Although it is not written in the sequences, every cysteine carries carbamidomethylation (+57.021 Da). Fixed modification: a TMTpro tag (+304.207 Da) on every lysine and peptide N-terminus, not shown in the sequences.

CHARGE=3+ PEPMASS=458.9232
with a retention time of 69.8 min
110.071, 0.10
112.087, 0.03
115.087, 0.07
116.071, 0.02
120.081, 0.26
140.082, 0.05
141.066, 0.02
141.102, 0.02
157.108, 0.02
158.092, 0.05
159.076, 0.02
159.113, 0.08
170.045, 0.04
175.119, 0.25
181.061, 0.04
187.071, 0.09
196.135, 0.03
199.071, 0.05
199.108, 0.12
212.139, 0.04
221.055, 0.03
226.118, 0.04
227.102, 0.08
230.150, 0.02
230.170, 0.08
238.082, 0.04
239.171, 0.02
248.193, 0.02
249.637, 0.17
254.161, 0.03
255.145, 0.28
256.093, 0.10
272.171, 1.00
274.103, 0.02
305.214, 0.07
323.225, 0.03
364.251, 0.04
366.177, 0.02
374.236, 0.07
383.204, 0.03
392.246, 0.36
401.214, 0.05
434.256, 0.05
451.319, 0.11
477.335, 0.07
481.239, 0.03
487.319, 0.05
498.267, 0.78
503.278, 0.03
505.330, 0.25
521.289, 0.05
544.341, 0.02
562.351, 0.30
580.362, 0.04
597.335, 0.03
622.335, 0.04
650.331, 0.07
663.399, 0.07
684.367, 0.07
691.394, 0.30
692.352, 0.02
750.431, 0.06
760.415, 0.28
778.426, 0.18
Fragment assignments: y1 +R at 175.119 | y2 +P at 272.171 | y3 +E at 401.214 | y4 +P at 498.267 | y4++ at 249.637 | y5 +V at 597.335 | y6 +S at 684.367 | b1 +S at 392.246 | b2 +I at 505.330 | b3 +G at 562.351 | b4 +E at 691.394 | b5 +S at 778.426 | y1-H2O at 157.108 | y1-NH3 at 158.092 | y2-H2O at 254.161 | y2-NH3 at 255.145 | y3-H2O at 383.204 | y4-NH3 at 481.239 | b2-H2O at 487.319 | b3-H2O at 544.341 | b5-H2O at 760.415 | a1 at 364.251 | a2 at 477.335 | a4 at 663.399 | a5 at 750.431 | int(GE-CO) at 159.076 | int(GE) at 187.071 | int(PE-CO) at 199.108 | int(PE) at 227.102 | int(GES-H2O) at 256.093 | int(GES) at 274.103 | imm. R-NH3 at 112.087 | intact tag at 305.214
Candidates, best first:
1) SIGESVPEPR | confident, 99%
PTMs: only the fixed ones; Theoretical neutral mass: 1373.7475 Da; Intensity explained: 77%; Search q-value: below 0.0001; Protein's organism: Homo sapiens; Residues the ladder does not order: none

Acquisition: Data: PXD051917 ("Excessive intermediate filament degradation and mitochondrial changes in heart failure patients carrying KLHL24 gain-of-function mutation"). The sample was prepared from Homo sapiens. Enzyme used for proteolysis: trypsin. Acquisition details: instrument Orbitrap Exploris 480, fragmentation HCD.